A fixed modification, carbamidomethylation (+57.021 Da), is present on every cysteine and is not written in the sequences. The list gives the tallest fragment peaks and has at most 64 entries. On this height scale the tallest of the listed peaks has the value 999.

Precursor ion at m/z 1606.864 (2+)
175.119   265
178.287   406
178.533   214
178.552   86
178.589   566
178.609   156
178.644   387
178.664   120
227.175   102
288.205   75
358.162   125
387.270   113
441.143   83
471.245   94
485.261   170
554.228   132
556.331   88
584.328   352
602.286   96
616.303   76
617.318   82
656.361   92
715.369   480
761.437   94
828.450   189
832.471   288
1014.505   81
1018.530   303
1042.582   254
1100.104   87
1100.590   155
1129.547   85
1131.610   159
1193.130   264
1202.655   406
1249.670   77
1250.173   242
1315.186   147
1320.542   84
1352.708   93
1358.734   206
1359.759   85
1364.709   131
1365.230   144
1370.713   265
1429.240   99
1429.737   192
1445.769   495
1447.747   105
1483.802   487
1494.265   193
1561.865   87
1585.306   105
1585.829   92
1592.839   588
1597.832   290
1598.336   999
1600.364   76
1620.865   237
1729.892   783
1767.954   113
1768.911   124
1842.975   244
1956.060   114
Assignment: LIEEVMIGEDKLIHFSGVALGEACTIVLR
Reliability: high
Other possibilities: none in contention
Mods: only the fixed ones; Bonds covered: 22 of 28; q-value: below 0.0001; Protein: T-complex protein 1 subunit beta (Cct2, P80314); Precursor neutral mass: 3211.713 Da
Ion assignments: 175.119 = y1, 227.175 = b2, 288.205 = y2, 358.162 = internal EEV, 387.270 = y3, 471.245 = internal IEEV, 485.261 = b4, 556.331 = a5, 584.328 = b5, 715.369 = b6, 761.437 = y6, 828.450 = b7, 832.471 = y7, 1014.505 = b9, 1018.530 = y9, 1042.582 = y19++, 1100.104 = y20++, 1129.547 = b10, 1131.610 = y10, 1193.130 = y22++, 1202.655 = y11, 1249.670 = y23++, 1315.186 = y24++, 1352.708 = b12-H2O, 1358.734 = y13, 1364.709 = y25++, 1370.713 = b12, 1429.240 = y26++, 1429.737 = y26++ isotope, 1445.769 = y14, 1483.802 = b13, 1592.839 = y15, 1597.832 = precursor-H2O++, 1598.336 = precursor-NH3++, 1620.865 = b14, 1729.892 = y16, 1767.954 = b15, 1842.975 = y17, 1956.060 = y18

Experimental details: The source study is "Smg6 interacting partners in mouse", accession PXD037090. The biological material was derived from Mus musculus. The study asks how the NMD endonuclease SMG6 acts in male germ cells and whether it links to the chromatoid body and the piRNA pathway. Testis lysates from adult mice were immunoprecipitated with anti-SMG6, anti-SMG7 or rabbit IgG control, and the bound proteins were identified by mass spectrometry. The sample: material: chromatoid body from testis; genotype: control (Smg6 floxed, Ngn3-Cre negative); extract: DDX4 immunoprecipitation (chromatoid body isolation). The peptides come from proteins digested with trypsin. How were the spectra acquired? On LTQ Orbitrap Elite, using HCD.